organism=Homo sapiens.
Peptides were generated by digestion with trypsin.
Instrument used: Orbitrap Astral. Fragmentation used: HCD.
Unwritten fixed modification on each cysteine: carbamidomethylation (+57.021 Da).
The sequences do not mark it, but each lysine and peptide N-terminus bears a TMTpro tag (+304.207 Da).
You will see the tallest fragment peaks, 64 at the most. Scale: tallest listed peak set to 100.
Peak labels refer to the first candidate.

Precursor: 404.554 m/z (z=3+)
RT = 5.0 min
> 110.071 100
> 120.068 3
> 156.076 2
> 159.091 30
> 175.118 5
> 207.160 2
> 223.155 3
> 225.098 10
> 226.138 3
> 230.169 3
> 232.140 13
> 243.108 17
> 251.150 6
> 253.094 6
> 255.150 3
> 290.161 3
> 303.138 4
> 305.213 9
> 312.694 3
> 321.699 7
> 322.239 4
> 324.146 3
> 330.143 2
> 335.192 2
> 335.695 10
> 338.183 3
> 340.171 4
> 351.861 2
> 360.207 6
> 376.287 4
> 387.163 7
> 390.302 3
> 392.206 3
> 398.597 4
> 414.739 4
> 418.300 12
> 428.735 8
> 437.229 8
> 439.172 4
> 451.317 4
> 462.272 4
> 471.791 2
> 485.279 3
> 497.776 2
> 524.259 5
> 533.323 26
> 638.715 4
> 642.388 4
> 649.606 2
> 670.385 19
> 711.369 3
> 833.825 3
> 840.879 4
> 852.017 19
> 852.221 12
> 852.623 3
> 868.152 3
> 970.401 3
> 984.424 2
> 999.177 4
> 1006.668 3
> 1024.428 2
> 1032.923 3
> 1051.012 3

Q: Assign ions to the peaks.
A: y2 = 243.108 | y5 2+ = 340.171 | b1 = 418.300 | b2 = 533.323 | b3 = 670.385 | b3 2+ = 335.695 | b4 2+ = 428.735 | b5 2+ = 485.279 | y2-H2O = 225.098 | y3-H2O = 338.183 | y4-H2O = 524.259 | a1 = 390.302 | a3 = 642.388 | IH-CO internal = 223.155 | IH internal = 251.150 | DH internal = 253.094 | HW internal = 324.146 | HWI internal = 437.229 | DHW internal = 439.172 | immonium H = 110.071 | immonium W = 159.091 | whole tag = 305.213

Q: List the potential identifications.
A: LDHWIHS
Probability correct: 90%

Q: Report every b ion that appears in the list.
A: b1, b2, b3, b4 and b5.

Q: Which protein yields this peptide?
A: 1-phosphatidylinositol 4,5-bisphosphate phosphodiesterase delta-3 (PLCD3, Q8N3E9), residues 183 to 189.